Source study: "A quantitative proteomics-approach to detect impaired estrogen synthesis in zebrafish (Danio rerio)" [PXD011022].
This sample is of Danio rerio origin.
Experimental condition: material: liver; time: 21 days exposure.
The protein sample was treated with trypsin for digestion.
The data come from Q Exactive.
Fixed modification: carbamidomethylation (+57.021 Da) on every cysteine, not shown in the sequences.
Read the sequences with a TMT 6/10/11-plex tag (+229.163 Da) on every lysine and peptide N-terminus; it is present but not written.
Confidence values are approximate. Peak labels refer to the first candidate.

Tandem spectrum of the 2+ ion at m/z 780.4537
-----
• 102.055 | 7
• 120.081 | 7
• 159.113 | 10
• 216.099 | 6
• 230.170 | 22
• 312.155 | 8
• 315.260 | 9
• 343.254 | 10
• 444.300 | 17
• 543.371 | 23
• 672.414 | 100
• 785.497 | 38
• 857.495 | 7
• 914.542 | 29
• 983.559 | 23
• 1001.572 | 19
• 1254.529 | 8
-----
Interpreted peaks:
343.254,b1 +I
444.300,b2 +T
543.371,b3 +V
672.414,b4 +E
785.497,b5 +L
914.542,b6 +E
1001.572,b7 +S
983.559,b7-H2O
315.260,a1
216.099,int(TN)
102.055,Imm-E
230.170,intact tag
Top candidate: ITVELESVTNLL (99%)
Monoisotopic mass: 1558.9021 Da; Intensity explained: 88%; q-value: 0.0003; Protein match: Myosin-11a isoform X1 (myh11a, A0A8M9QFE6); Position in protein: 1292-1303; Order not shown by the fragments: V8-L12